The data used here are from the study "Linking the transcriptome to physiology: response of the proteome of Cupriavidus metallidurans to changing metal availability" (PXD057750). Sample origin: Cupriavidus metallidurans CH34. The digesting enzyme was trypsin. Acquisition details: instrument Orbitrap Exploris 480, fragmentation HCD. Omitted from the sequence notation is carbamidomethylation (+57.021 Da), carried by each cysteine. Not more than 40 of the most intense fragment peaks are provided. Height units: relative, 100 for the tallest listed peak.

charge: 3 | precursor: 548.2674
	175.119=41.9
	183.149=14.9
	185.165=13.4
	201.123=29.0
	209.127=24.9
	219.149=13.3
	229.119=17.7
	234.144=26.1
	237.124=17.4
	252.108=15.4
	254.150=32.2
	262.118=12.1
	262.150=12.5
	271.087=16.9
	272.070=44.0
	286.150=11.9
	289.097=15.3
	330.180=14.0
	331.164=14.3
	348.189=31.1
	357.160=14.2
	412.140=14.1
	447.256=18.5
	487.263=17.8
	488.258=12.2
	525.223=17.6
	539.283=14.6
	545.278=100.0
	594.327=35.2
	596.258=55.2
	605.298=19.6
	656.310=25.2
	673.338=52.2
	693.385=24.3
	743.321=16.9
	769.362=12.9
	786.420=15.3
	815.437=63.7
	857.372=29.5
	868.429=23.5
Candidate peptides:
  HNCLAFNLQGGQQR, confident, 99%
Theoretical neutral mass: 1641.7794 Da
Precursor mass error: +0.6 ppm
Bond coverage: 10 of 13
Observed mass: 1641.780 Da
Stretches of unproven order: H1-N2, G11-Q13
Identified fragments: 175.119 is y1 | 252.108 is b2 | 262.118 is int FN | 286.150 is y2-NH3 | 412.140 is b3 | 488.258 is y4 | 525.223 is b4 | 545.278 is y5 | 596.258 is b5 | 656.310 is y6-NH3 | 673.338 is y6 | 743.321 is b6 | 786.420 is y7 | 857.372 is b7